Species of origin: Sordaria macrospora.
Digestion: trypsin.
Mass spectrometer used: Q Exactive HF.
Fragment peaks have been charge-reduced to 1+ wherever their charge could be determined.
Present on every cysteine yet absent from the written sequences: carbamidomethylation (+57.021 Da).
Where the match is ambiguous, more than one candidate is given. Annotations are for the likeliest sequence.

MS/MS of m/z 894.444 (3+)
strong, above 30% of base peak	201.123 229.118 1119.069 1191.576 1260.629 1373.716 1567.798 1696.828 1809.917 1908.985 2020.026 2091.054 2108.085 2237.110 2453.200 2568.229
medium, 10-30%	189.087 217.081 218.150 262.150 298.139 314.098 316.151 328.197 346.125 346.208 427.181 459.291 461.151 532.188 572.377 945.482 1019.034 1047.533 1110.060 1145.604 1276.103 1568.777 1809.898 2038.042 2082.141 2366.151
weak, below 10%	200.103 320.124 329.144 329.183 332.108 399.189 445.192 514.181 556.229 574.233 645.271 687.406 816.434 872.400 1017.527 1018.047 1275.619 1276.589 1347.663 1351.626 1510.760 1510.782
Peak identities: y2 218.15, y3 346.21, y4 459.29, y5 572.38, y6 687.41, y7 816.43, y8 945.48, y10 1145.60, y11 1260.63, y12 1373.72, y13 1510.78, y14 1567.80, y15 1696.83, y16 1809.92, y17 1908.99, y18++ 1019.03, y19 2108.09, y20 2237.11, y20++ 1119.07, y21 2366.15, y22 2453.20, y23 2568.23, b2 229.12, b3 316.15, b4 445.19, b5 574.23, b6 645.27, b8 872.40, y3-H2O 328.20, y3-NH3 329.18, y18-NH3 2020.03, y19-NH3 2091.05, y20-H2O++ 1110.06, y23-H2O++ 1275.62, y23-NH3++ 1276.10, b3-H2O 298.14, b4-H2O 427.18, b5-H2O 556.23, a2 201.12, internal SE-CO 189.09, internal AQ 200.10, internal SE 217.08, internal DSE-H2O 314.10, internal EAQ 329.14, internal DSE 332.11, internal SEE 346.13, internal DSEE 461.15
Potential peptides: {"IDSEEAQVIEGHLDVTEEDLLQAK": "99%"}
PTMs: none | Formula: C114H185N29O45 | Calculated mass: 2680.3079 Da | Cleavages seen: 21 of 23 | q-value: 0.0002 | Protein: OPT oligopeptide transporter (SMACR_03063, A0A8S8ZU29) | Residues: 42-65 | Neutral mass: 2680.310 Da